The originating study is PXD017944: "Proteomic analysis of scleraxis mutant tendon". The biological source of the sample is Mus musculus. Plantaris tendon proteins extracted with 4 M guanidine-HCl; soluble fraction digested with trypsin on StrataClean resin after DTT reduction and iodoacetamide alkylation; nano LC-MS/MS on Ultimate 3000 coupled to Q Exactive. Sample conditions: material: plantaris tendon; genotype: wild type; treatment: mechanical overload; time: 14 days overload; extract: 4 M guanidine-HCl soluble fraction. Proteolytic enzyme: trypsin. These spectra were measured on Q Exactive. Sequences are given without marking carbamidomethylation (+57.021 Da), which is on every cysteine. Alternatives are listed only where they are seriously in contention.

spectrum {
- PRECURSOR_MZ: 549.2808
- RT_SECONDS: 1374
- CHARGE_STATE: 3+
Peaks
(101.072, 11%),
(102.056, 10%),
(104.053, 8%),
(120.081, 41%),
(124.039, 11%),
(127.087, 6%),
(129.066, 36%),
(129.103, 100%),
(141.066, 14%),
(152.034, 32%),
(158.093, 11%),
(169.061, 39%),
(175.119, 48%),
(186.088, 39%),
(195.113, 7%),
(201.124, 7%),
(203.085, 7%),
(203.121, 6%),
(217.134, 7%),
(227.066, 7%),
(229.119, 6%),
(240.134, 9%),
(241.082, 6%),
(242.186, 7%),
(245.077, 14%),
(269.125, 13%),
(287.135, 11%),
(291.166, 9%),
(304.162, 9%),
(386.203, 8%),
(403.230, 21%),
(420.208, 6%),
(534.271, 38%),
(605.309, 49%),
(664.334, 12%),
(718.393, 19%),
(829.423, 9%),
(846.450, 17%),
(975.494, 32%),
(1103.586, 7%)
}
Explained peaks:
y5	605.309
y1	175.119
b2-17	169.061
b2	186.088
y4	534.271
y8	975.494
y3	403.230
y6	718.393
y7	846.450
internal ED	245.077
a3	287.135
imm. Q	101.072
a2	158.093
imm. E	102.056
y7-17	829.423
y2	304.162
y3-17	386.203
imm. M	104.053
internal DL-28	201.124
internal ED-18	227.066
internal AM	203.085
internal LK	242.186
y9	1103.586
internal DL	229.119
Sequence: GQEDLKEQLAMVER - confident
Formula: C68H116N20O25S
Error: +3.9 ppm